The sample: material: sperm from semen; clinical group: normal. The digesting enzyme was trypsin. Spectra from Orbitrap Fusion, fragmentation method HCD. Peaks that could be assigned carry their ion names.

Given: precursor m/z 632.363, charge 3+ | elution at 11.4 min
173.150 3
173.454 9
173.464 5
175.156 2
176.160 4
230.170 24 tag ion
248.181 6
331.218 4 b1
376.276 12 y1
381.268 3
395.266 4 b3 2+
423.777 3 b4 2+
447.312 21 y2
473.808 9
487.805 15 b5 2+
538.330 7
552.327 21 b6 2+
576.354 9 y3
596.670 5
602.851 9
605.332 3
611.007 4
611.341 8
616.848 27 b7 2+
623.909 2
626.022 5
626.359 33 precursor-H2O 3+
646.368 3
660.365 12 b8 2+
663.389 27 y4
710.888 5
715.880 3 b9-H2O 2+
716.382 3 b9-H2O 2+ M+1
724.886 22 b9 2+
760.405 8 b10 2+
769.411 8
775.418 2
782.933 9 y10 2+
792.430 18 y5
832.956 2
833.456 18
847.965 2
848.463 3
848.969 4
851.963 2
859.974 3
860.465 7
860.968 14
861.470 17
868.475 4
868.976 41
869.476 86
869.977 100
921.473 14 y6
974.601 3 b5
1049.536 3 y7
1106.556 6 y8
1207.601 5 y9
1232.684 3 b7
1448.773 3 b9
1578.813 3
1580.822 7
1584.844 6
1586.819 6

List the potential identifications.
1. [TMT6plex]-TK[TMT6plex]TGQEESEAK[TMT6plex], secure

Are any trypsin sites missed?
1: after K2.

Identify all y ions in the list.
y1, y2, y3, y4, y5, y6, y7, y8, y9 and y10.

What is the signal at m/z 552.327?
The signal at m/z 552.327 corresponds to b6 2+, namely the first 6 residues (TKTGQE), charge 2+.

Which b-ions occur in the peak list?
b1, b3, b4, b5, b6, b7, b8, b9 and b10.